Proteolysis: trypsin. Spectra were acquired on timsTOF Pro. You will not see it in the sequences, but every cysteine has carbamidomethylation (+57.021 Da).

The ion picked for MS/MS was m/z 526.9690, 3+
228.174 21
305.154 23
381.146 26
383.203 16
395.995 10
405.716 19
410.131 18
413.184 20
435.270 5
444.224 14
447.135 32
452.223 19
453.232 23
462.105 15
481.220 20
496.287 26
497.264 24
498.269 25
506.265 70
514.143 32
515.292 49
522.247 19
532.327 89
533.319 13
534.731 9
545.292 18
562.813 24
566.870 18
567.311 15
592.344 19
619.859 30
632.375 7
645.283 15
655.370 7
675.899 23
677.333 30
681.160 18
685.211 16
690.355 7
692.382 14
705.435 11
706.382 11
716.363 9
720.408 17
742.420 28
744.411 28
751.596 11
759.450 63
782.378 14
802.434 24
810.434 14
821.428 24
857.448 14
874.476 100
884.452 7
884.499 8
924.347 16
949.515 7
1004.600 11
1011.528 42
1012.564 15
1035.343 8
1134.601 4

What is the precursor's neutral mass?
1577.885 Da, i.e. (m/z − 1.00728) × 3.

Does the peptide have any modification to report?
No, none.

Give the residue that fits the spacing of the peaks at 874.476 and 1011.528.
The gap amounts to 137.052; the matching residue is histidine (H) at residue mass 137.059.

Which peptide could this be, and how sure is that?
DLLLIHDQVPLFR - 0.99

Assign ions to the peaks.
* 435.270 = y3
* 497.264 = y8-H2O²⁺
* 506.265 = y8²⁺
* 515.292 = y4-NH3
* 532.327 = y4
* 562.813 = y9²⁺
* 675.899 = y11²⁺
* 705.435 = b6
* 742.420 = y6-NH3
* 759.450 = y6
* 802.434 = b7-H2O
* 857.448 = y7-NH3
* 874.476 = y7
* 1011.528 = y8

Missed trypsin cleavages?
Count: 0.